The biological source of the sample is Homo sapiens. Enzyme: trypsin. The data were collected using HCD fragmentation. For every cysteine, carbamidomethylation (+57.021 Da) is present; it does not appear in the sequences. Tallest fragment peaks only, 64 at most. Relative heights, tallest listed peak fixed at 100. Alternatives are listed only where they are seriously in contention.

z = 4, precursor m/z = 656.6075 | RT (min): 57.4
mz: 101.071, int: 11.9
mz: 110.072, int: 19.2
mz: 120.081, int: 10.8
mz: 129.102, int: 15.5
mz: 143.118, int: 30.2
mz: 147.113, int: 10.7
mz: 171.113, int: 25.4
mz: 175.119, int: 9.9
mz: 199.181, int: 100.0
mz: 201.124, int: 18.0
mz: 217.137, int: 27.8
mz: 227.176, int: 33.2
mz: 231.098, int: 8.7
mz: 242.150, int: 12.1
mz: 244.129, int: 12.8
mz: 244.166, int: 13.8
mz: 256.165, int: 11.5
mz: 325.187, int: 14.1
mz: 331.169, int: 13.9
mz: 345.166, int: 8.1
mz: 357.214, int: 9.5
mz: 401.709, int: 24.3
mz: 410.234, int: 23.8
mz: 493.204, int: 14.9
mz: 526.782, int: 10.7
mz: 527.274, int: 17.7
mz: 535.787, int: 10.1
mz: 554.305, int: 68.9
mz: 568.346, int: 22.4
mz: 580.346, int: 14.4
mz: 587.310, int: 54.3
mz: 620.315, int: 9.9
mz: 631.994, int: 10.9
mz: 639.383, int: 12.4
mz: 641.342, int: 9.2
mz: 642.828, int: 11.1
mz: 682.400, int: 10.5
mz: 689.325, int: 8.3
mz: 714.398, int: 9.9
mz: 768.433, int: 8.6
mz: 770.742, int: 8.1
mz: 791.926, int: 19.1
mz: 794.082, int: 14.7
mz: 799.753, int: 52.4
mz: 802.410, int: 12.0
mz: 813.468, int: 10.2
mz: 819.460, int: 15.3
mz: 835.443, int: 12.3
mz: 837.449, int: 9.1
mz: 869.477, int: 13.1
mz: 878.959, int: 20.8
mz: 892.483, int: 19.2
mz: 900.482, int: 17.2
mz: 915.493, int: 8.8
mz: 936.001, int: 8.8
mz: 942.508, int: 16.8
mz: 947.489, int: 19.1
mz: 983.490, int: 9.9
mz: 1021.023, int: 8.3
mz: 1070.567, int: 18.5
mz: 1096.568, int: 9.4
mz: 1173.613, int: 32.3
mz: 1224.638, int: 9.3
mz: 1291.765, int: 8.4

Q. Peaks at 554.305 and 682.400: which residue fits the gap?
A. For a gap of 128.095, the match is lysine (K), with residue mass 128.095.

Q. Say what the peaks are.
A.
ion	m/z
y1 +R	175.12
y6	554.31
y7 +K	682.40
y8 +H	819.46
y8 2+	410.23
y12	1173.61
y12 2+	587.31
y16 2+	791.93
y17 2+ +S	835.44
y18 2+ +S	878.96
y19 2+ +H	947.49
y19 3+	631.99
y20 2+ +F	1021.02
y23 3+ +GVL	770.74
y24 3+ +S	799.75
y25 3+ +L	837.45
b2 +LL	227.18
y13-NH3 2+	642.83
a2	199.18
internal LS	201.12
internal LQ	242.15
internal SGV	244.13
internal LSGV	357.21
internal PAADHK	620.32
imm. Q	101.07
imm. H	110.07
imm. F	120.08

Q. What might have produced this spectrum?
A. LLSGVLFHSSPALQPAADHKPGPGAR (very high)

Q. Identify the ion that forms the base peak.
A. For m/z 199.181, the assignment is a2: the first 2 residues (LL), charge 1+, minus CO.

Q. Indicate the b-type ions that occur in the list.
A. b2.

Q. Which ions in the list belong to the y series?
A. y1, y6, y7, y8, y12, y16, y17, y18, y19, y20, y23, y24 and y25.

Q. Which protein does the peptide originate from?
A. Mannosyl-oligosaccharide 1,2-alpha-mannosidase IA (MAN1A1, P33908), residues 68 to 93.